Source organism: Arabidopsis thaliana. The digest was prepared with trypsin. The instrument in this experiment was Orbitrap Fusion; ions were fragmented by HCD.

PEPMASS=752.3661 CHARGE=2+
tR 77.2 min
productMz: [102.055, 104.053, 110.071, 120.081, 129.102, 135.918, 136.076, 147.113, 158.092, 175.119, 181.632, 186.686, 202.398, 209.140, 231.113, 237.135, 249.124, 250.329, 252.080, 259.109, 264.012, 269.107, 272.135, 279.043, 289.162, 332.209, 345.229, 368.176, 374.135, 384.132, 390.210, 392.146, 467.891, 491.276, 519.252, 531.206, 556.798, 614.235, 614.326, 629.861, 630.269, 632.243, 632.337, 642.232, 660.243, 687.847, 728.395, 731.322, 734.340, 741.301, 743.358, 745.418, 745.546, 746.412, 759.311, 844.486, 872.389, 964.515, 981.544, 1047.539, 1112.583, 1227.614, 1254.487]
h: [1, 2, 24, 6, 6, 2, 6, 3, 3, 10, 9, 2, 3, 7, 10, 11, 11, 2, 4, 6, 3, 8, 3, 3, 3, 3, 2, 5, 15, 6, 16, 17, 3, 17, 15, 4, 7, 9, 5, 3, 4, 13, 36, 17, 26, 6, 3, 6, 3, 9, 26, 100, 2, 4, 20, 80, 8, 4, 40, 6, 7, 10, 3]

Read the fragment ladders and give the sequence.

The precursor is at m/z 752.3661, its charge is 2+, and its neutral mass is 1502.718 Da.

y-ion series, C-terminus onward, starting at 19.018 (water plus a proton):
y1 175.119: +156.101 = R
y2 289.162: +114.043 = N
y3 390.210: +101.048 = T
y4 519.252: +129.042 = E
y5 632.337: +113.085 = L/I
y6 745.418: +113.081 = L/I
y7 844.486: +99.068 = V
y8 981.544: +137.058 = H
y9 1112.583: +131.039 = M
y10 1227.614: +115.031 = D
Gap between the last y ion and the whole peptide (MH+): 276.11 = tentatively E + F, order unknown

b series, N-terminal residue first, counted from a proton (1.007):
b 392.146: +391.139 = residues not identified by this step
b 660.243: +268.097 = tentatively H + M, order unknown
b 759.311: +99.068 = V
b 872.389: +113.078 = L/I

Sequence with mass gaps: [276.11 Da]DMHVLLETNR. Any L could be I.

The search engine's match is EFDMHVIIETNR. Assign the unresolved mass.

EF weighs 276.111, for the gap of 276.11.
Total: 1502.719 Da calculated, 1502.718 Da from the precursor.

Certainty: high
Fragment assignments:
102.055	a(1)+
104.053	M immonium
110.071	H immonium
120.081	F immonium
158.092	y(1)-NH3+
175.119	y(1)+
209.140	int HV-CO
237.135	int HV
249.124	a(2)+
259.109	b(2)-H2O+
269.107	int MH
272.135	y(2)-NH3+
289.162	y(2)+
368.176	int MHV
374.135	b(3)-H2O+
384.132	int DMH
390.210	y(3)+
392.146	b(3)+
491.276	y(8)++
519.252	y(4)+
556.798	y(9)++
614.326	y(5)-H2O+
632.337	y(5)+
642.232	b(5)-H2O+
660.243	b(5)+
687.847	y(11)++
728.395	y(6)-NH3+
731.322	a(6)+
741.301	b(6)-H2O+
743.358	p-H2O++
745.418	y(6)+
759.311	b(6)+
844.486	y(7)+
872.389	b(7)+
964.515	y(8)-NH3+
981.544	y(8)+
1112.583	y(9)+
1227.614	y(10)+